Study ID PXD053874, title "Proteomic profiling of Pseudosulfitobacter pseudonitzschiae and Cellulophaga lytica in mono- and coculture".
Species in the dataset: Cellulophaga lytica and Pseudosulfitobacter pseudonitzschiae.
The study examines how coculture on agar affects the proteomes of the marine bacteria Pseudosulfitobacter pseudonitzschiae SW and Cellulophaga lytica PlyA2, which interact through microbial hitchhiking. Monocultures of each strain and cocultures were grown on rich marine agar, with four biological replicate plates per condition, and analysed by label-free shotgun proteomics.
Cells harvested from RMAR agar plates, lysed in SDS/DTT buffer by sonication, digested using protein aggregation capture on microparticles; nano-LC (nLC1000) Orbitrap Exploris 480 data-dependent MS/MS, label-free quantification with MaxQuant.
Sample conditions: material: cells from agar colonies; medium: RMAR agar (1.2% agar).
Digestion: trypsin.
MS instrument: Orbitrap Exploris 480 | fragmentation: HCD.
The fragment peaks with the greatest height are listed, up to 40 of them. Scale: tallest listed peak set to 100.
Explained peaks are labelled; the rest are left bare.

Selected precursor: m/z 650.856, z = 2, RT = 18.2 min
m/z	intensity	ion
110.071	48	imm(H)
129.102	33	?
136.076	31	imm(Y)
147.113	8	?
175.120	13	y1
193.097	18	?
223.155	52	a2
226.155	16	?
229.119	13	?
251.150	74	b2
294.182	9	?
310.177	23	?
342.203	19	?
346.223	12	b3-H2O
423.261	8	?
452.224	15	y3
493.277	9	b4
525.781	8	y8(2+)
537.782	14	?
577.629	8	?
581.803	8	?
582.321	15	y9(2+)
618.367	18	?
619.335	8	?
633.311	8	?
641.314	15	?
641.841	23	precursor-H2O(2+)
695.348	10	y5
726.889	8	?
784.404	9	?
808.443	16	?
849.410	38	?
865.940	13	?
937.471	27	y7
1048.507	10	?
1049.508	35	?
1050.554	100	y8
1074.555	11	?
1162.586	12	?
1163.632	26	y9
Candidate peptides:
1. HLLEIKDNYR (secure, 99%)
Mods: none
Theoretical neutral mass: 1299.6935 Da
Cleavages seen: 7 of 9
Measured neutral mass: 1299.697 Da